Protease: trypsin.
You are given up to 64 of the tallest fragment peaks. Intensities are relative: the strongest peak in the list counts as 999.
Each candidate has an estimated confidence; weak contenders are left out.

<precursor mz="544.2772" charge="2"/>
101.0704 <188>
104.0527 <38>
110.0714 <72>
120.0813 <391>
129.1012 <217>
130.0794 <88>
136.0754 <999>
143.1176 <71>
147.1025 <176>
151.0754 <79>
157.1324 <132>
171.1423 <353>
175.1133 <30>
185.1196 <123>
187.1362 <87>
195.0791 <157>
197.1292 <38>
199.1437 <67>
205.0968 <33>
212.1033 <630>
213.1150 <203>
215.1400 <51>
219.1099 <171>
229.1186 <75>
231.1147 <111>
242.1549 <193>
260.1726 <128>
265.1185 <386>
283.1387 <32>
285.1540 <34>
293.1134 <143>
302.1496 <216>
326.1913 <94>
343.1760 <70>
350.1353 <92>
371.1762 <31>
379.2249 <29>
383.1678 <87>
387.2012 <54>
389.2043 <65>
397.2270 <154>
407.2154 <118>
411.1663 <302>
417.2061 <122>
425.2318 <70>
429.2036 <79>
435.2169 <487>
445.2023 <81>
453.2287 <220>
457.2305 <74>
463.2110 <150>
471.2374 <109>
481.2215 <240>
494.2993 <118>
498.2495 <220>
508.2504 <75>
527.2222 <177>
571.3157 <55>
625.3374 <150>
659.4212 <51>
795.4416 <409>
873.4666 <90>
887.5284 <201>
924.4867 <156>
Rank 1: YEGIMSFLK
Confidence: 98%
Chemical formula: C51H78N10O14S
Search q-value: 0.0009
Residues whose order the peaks leave open: S6-K9
Peak assignments:
494.30	y4
625.34	y5 +M
795.44	y7 +GI
924.49	y8 +E
293.11	b2 +YE
350.14	b3 +G
129.10	y1-18
265.12	a2
104.05	immonium M
120.08	immonium F
136.08	immonium Y